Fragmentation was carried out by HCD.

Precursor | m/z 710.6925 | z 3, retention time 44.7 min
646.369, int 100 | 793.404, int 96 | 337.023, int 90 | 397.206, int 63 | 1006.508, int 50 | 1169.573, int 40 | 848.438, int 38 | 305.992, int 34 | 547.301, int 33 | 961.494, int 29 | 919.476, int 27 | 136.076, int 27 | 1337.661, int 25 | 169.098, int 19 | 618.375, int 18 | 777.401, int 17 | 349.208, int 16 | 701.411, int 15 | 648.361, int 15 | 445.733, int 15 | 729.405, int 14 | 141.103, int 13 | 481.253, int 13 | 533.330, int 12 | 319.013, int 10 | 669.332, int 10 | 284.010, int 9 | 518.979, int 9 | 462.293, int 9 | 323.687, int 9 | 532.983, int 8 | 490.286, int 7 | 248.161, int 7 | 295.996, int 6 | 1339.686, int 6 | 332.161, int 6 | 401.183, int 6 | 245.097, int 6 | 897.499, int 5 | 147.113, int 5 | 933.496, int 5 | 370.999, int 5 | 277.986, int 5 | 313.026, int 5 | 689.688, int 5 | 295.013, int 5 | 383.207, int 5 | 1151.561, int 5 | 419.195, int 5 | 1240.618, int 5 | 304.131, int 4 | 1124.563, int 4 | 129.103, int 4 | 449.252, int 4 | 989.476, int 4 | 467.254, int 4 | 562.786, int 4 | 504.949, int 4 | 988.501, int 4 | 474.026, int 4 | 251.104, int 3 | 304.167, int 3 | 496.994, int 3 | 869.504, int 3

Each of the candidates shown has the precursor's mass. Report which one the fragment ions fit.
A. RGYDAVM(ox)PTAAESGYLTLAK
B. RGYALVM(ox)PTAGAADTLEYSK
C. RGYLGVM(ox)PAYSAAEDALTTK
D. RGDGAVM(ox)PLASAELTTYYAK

Option C: RGYLGVM(ox)PAYSAAEDALTTK. The counts of b and y ions that match are 1 for A, 2 for B, 24 for C and 2 for D.

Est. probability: 0.99
Marked peaks:
ion	m/z
y1-H2O	129.103
imm Y	136.076
internal-PA-CO	141.103
y1	147.113
internal-PA	169.098
internal-M(ox)P	245.097
y2	248.161
internal-YS	251.104
internal-GVM(ox)	304.131
b6 2+	323.687
internal-PAY	332.161
y3	349.208
b7 2+	397.206
internal-PAYS	419.195
b8 2+	445.733
y4	462.293
b9 2+	481.253
y5	533.330
b5	547.301
b10 2+	562.786
a6	618.375
b6	646.369
y6	648.361
y13 2+	669.332
b7-CH4SO	729.405
y7	777.401
b7	793.404
y8	848.438
b9-CH4SO	897.499
y9	919.476
a9	933.496
b9	961.494
y10-H2O	988.501
y10-NH3	989.476
y10	1006.508
b10	1124.563
y11-H2O	1151.561
y11	1169.573
y12	1240.618
y13	1337.661